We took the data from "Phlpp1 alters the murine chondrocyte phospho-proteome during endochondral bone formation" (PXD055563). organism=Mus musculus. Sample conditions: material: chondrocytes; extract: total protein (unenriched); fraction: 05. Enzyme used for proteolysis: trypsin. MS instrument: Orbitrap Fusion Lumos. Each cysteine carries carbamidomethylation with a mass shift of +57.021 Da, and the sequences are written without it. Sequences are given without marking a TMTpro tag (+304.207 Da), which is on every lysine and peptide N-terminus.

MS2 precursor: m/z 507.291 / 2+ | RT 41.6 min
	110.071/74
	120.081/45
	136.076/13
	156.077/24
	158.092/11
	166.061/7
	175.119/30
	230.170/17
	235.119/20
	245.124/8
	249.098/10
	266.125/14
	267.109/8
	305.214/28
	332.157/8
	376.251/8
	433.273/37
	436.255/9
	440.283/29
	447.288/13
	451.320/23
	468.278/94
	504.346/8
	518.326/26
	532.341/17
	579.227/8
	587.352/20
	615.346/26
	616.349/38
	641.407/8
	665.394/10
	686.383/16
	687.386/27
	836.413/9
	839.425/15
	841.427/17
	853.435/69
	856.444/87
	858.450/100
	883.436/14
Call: AAAFSSR - 99%
Mods: only the fixed ones
Chemical formula: C38[13C]7H73N11[15N]2O13
Theoretical neutral mass: 1012.5626 Da
From protein: Cullin-7 (Cul7, Q8VE73)
Organism: Mus musculus
Measured neutral mass: 1012.567 Da
Interpreted peaks:
y1	175.119
b1	376.251
b2	447.288
b3	518.326
b4	665.394
y1-NH3	158.092
y2-NH3	245.124
y3-NH3	332.157
F immonium	120.081
whole tag	305.214